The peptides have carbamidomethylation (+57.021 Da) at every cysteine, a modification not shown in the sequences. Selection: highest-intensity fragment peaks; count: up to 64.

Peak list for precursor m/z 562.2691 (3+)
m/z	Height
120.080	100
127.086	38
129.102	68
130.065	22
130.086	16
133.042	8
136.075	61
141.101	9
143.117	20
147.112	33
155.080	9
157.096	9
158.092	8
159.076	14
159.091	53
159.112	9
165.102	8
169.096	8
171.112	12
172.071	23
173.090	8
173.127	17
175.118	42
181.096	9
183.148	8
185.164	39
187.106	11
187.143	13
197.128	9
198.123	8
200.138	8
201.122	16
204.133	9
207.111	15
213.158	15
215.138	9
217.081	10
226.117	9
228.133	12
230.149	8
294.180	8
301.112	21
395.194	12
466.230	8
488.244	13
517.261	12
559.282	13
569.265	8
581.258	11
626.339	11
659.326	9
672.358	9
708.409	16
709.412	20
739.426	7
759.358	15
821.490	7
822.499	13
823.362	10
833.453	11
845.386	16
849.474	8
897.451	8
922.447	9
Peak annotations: 147.112 = y1; 395.194 = y3; 466.230 = y4; 581.258 = y5; 823.362 = y7; 213.158 = b2; 129.102 = y1-H2O; 130.086 = y1-NH3; 230.149 = y2-CH4SO; 517.261 = y5-CH4SO; 759.358 = y7-CH4SO; 559.282 = b5-H2O; 185.164 = a2; 136.075 = immonium Y; 159.091 = immonium W
Leading candidate: VLNSYWVNQDATM(ox)K (0.99)
Mods: oxidation on M13
Formula: C74H113N19O24S
Mass error: -4.3 ppm
Intensity explained: 35%
Cleavages seen: 6 of 13
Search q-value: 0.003
From protein: Ribosomal protein L15 (PHATR_25714, B5Y502)
Protein positions: 115-128
Taxon: Phaeodactylum tricornutum

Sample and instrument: In terms of species, the sample is from Phaeodactylum tricornutum. Sample details: material: cells. Digest: trypsin. Mass spectrometer used: Q Exactive Plus.